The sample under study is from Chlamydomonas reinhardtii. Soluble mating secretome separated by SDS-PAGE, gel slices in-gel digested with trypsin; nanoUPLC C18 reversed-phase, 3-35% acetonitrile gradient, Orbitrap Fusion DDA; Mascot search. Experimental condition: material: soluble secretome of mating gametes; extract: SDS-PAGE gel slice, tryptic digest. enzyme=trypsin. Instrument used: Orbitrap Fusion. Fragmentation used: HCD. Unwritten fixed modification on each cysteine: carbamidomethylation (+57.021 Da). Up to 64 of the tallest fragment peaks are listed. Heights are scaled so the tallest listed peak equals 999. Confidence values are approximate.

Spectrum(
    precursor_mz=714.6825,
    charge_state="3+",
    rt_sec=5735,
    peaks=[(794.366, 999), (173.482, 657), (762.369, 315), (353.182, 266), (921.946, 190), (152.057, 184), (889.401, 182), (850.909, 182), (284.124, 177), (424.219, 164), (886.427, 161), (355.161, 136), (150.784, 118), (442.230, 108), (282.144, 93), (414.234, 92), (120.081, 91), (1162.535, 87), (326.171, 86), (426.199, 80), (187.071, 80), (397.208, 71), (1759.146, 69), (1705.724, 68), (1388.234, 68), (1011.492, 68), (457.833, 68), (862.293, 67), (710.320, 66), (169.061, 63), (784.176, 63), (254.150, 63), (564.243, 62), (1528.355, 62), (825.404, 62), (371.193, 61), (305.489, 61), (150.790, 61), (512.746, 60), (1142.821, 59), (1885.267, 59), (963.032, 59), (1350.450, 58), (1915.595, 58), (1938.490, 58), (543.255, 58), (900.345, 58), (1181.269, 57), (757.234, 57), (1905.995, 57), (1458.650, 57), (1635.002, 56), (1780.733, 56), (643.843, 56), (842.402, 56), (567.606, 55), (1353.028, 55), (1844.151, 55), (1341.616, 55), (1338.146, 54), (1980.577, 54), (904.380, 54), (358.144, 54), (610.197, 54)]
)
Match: EGLAALPADAASSVGAM(ox)LCGHK
Conf.: good, 90%
Competing matches: none in contention
Molecular formula: C89H148N26O31S2
Mass error: +0.5 ppm
Explained intensity: 53%
Bond coverage: 8 of 21
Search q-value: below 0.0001
Precursor neutral mass: 2141.026 Da
Order taken from the database: E1-G2, P7-A8, D9-A11, S12-V14, G15-K22
Annotation: 169.06 -> b2-H2O | 187.07 -> b2 | 282.14 -> b3-H2O | 284.12 -> internal PAD | 353.18 -> b4-H2O | 355.16 -> internal PADA | 371.19 -> b4 | 397.21 -> internal LPAD | 414.23 -> a5 | 424.22 -> b5-H2O | 426.20 -> internal PADAA | 442.23 -> b5 | 710.32 -> y14^2 | 762.37 -> y16-CH4SO^2 | 794.37 -> y16^2 | 825.40 -> y8-CH4SO | 842.40 -> y17-NH3^2 | 850.91 -> y17^2 | 886.43 -> y18^2 | 889.40 -> y8 | 921.95 -> y19^2 | 1162.54 -> y11